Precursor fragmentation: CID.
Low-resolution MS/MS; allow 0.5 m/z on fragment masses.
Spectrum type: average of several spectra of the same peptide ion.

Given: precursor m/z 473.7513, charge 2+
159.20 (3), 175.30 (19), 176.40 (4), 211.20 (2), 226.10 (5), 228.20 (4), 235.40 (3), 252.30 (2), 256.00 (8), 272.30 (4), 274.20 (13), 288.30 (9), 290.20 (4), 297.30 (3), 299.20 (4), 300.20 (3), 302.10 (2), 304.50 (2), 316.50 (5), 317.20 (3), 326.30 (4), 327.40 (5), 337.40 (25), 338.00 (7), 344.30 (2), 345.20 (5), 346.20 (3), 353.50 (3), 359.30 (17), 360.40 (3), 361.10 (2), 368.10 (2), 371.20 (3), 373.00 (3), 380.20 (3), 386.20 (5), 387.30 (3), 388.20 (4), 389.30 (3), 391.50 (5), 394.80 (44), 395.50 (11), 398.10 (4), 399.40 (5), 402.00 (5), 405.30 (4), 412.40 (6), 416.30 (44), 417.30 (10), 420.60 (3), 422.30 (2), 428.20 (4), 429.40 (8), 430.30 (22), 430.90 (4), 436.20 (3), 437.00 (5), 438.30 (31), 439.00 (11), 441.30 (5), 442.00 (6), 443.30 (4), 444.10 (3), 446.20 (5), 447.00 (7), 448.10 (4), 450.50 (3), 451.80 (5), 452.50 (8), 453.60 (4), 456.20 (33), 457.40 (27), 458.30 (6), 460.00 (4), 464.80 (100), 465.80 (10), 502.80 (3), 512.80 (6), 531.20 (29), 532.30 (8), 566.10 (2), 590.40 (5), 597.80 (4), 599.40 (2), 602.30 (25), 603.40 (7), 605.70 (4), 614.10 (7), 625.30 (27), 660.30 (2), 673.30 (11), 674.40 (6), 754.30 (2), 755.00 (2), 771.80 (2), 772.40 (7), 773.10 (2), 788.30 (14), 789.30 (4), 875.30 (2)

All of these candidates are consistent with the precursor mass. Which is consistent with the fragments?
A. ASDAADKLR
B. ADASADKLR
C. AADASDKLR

A fits best. Ion matches (b and y): 17 for A, 11 for B and 9 for C.

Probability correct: 99%
Labelled peaks: b2 159.20, y1 175.30, b3-H2O 256.00, b3 274.20, y2 288.30, y6²⁺ 337.40, b4 345.20, y7²⁺ 394.80, y3 416.30, y3 iso1 417.30, y8-H2O²⁺ 429.40, y8²⁺ 438.30, prec-H2O²⁺ 464.80, b6 or y4 531.20, y5 602.30, y5 iso1 603.40, y6 673.30, y6 iso1 674.40, b8 772.40, y7 788.30, y7 iso1 789.30